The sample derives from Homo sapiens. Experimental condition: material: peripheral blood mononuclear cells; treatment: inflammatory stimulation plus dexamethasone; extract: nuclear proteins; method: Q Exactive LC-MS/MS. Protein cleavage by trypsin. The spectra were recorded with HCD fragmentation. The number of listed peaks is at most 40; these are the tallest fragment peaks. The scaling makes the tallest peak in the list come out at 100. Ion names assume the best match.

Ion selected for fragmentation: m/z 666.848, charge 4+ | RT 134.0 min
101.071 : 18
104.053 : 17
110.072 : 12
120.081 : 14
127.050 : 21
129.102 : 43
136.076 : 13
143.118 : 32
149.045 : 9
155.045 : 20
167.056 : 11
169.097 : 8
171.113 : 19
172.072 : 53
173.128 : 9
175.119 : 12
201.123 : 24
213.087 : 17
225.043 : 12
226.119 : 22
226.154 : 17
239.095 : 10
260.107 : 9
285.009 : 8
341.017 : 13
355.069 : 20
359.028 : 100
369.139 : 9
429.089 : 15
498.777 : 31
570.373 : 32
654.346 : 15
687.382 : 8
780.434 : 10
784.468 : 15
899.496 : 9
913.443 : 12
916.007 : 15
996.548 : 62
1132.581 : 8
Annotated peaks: imm Q at 101.07, imm M at 104.05, y1-H2O at 129.10, b2-NH3 at 155.05, b2 at 172.07, y2-H2O at 226.15, b4-NH3 at 369.14, y9(2+) at 498.78, y5 at 570.37, internal-PKIEGE at 654.35, y7 at 784.47, y8 at 899.50, y9 at 996.55
First choice: GNVDISAPKIEGEMQVPDVDIRGPK
Conf.: weak
Runners-up: n/a
Precursor neutral mass: 2663.363 Da